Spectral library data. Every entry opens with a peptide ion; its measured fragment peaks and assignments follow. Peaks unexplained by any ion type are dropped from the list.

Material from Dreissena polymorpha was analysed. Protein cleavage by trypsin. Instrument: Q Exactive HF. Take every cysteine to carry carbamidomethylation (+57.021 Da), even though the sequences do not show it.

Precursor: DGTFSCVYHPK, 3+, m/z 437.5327
120.081/100 <F immonium>
244.166/64 <y2>
129.102/58 <y1-H2O>
110.072/47 <H immonium>
301.129/27 <internal-YH>
544.290/23 <y4>
400.197/21 <internal-VYH>
147.113/20 <y1>
133.043/20 <C(cam) immonium>
136.076/19 <Y immonium>
145.061/17 <a2>
381.225/13 <y3>
235.118/13 <internal-HP>
890.427/13 <y7>
226.155/12 <y2-H2O>
643.358/12 <y5>
130.086/11 <y1-NH3>
248.069/11 <internal-SC>
803.392/10 <y6>
173.056/9 <b2>
273.136/5 <internal-YH-CO>
232.112/5 <internal-CV-CO>
274.103/5 <b3>
347.138/5 <internal-SCV>
322.185/4 <y5++>
260.106/4 <internal-CV>
Certainty: 99%

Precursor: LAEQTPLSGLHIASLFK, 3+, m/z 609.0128
157.133/100 <a2>
185.128/94 <b2>
641.881/74 <y12++>
1072.612/66 <y10>
1282.753/64 <y12>
240.098/63 <internal-EQ-H2O>
294.181/46 <y2>
183.149/44 <internal-PL-CO>
147.113/40 <y1>
815.479/39 <y7>
565.336/39 <y5>
258.108/34 <internal-EQ>
536.811/33 <y10++>
129.102/32 <y1-H2O>
985.583/31 <y9>
212.103/27 <internal-QT-H2O>
678.418/26 <y6>
692.407/26 <y13++>
201.087/25 <internal-AE>
341.144/24 <internal-EQT-H2O>
130.086/22 <y1-NH3>
211.144/21 <internal-PL>
173.092/20 <internal-AE-CO>
494.298/17 <y4>
593.358/17 <y11++>
1185.689/17 <y11>
230.113/16 <internal-QT>
605.337/15 <internal-PLSGLH>
314.170/13 <b3>
329.146/13 <internal-AEQ>
171.113/12 <internal-GL>
747.924/12 <y14-NH3++>
298.176/11 <internal-PLS>
408.243/10 <y7++>
276.170/10 <y2-H2O>
199.107/9 <internal-TP>
430.192/8 <internal-AEQT>
355.197/8 <internal-PLSG>
202.118/8 <internal-QT-CO>
359.157/8 <internal-EQT>
331.196/7 <y6-NH3++>
Certainty: 99%

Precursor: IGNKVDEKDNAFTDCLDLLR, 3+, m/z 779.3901
1005.502/100 <y8>
1152.573/62 <y9>
904.454/60 <y7>
789.428/54 <y6>
401.287/32 <y3>
175.119/31 <y1>
1223.612/18 <y10>
629.402/16 <y5>
516.313/15 <y4>
1337.659/13 <y11>
512.318/12 <b5>
1452.676/11 <y12>
285.156/10 <b3>
243.144/10 <internal-NK>
413.252/10 <b4>
171.113/9 <b2>
288.202/9 <y2>
756.389/6 <b7>
627.346/5 <b6>
396.223/5 <b4-NH3>
592.800/5 <b11++>
557.279/4 <b10++>
495.298/4 <b5-NH3>
399.235/4 <internal-GNKV>
846.413/4 <y14-H2O++>
999.518/3 <b9>
1134.564/3 <y9-H2O>
230.077/3 <internal-DN>
276.065/3 <internal-DC>
172.072/3 <internal-GN>
488.198/3 <internal-DEKD>
300.166/3 <internal-GNK>
186.086/3 <internal-NA>
Certainty: 99%

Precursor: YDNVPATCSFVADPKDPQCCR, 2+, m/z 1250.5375
720.292/100 <y5>
1060.467/91 <y8>
393.141/22 <b3>
2008.865/16 <y17>
1246.535/10 <y10>
464.217/9 <a4>
1004.939/8 <y17++>
279.097/6 <b2>
1175.492/6 <y9>
835.315/6 <y6>
1043.433/5 <y8-NH3>
664.274/5 <internal-PATCSF>
430.173/5 <internal-PATC>
1780.792/4 <b16>
1345.620/2 <y11>
175.119/2 <y1>
1440.624/2 <b13>
1739.750/2 <y14>
492.205/1 <b4>
Certainty: 99%

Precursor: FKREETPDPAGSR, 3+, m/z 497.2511
487.262/100 <y5>
244.135/24 <y5++>
213.087/23 <internal-PD>
390.210/23 <y4>
120.081/18 <F immonium>
773.392/16 <b6-H2O>
319.172/15 <y3>
763.412/12 <a6>
690.361/11 <b5>
791.404/10 <b6>
175.120/8 <y1>
602.291/6 <y6>
185.091/6 <internal-PD-CO>
470.237/5 <y5-NH3>
1003.480/5 <b8>
699.345/4 <y7>
469.249/4 <y5-H2O>
226.117/3 <internal-PAG>
Certainty: 99%